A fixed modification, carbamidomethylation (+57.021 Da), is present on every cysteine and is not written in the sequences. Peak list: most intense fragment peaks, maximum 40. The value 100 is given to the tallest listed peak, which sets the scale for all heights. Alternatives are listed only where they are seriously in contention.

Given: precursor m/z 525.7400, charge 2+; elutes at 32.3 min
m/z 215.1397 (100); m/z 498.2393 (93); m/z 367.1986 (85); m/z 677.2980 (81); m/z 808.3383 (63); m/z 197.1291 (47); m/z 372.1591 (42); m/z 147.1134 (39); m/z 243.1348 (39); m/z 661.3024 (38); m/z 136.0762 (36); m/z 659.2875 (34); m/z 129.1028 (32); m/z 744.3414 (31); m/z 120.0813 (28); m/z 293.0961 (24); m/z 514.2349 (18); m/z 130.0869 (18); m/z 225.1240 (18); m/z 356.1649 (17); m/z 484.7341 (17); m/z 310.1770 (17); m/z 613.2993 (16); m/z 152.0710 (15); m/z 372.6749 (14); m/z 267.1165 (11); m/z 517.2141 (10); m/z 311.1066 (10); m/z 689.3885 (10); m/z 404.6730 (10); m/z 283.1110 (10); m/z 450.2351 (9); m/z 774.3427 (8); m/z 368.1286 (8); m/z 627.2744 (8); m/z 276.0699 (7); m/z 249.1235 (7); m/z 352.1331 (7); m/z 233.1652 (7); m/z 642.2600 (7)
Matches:
1. ELM(ox)YMGYK, probability 50%
2. ELMYM(ox)GYK, probability 40%
Source protein: Decapping and exoribonuclease protein (DXO, O77932)
Protein positions: 183-190
Organism: Homo sapiens
Peak annotations (top candidate): y1 at 147.1134; y2 at 310.1770; y3 at 367.1986; y4 at 498.2393; y5 at 661.3024; y6 at 808.3383; y6 2+ at 404.6730; b2 at 243.1348; y1-H2O at 129.1028; y1-NH3 at 130.0869; y6-CH4SO at 744.3414; y6-CH4SO 2+ at 372.6749; b2-H2O at 225.1240; b3-H2O at 372.1591; b6-CH4SO at 677.2980; a2 at 215.1397; M(ox)Y-CO internal at 283.1110; M(ox)Y internal at 311.1066; YMG internal at 352.1331; imm. Y at 136.0762

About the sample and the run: Organism of origin: Homo sapiens. Peptides were generated by digestion with trypsin. The fragmentation method was HCD.